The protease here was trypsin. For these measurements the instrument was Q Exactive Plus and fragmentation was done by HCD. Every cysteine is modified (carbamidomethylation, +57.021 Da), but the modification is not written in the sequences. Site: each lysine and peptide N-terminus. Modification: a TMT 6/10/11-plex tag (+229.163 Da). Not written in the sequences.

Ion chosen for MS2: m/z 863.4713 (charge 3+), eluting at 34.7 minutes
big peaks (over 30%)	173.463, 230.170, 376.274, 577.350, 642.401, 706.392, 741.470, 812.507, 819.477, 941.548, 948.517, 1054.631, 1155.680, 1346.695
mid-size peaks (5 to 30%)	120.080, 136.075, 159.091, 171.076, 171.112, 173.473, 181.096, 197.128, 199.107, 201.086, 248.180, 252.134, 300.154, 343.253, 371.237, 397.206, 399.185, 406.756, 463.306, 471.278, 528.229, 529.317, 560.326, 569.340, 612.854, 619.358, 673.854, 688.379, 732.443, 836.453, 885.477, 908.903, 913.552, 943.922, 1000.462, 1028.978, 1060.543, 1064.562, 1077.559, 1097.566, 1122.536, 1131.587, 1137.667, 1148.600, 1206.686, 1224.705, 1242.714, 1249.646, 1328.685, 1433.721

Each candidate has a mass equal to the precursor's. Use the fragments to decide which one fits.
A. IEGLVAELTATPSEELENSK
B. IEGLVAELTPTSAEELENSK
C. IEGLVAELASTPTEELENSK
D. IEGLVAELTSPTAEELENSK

D fits best. b and y ions matched to peaks: 16 for A, 17 for B, 14 for C and 21 for D.

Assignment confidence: 99%
Assignments:
941.548  b7
741.470  b5
812.507  b6
706.392  y4
1346.695  y10
376.274  y1
1054.631  b8
577.350  y3
819.477  y5
948.517  y6
642.401  b4
1155.680  b9
230.170  intact tag
463.306  y2
1077.559  y7
1224.705  b10-H2O
1242.714  b10
1137.667  b9-H2O
399.185  int PTAE
1148.600  y8
201.086  int AE
528.229  int PTAEE
181.096  int PT-H2O
1433.721  y11
171.112  int GL
1328.685  y10-H2O
673.854  y10^2+
1249.646  y9
688.379  y4-H2O
560.326  y3-NH3
199.107  int PT
529.317  b3
1060.543  y7-NH3
913.552  a7
300.154  int EGL
343.253  b1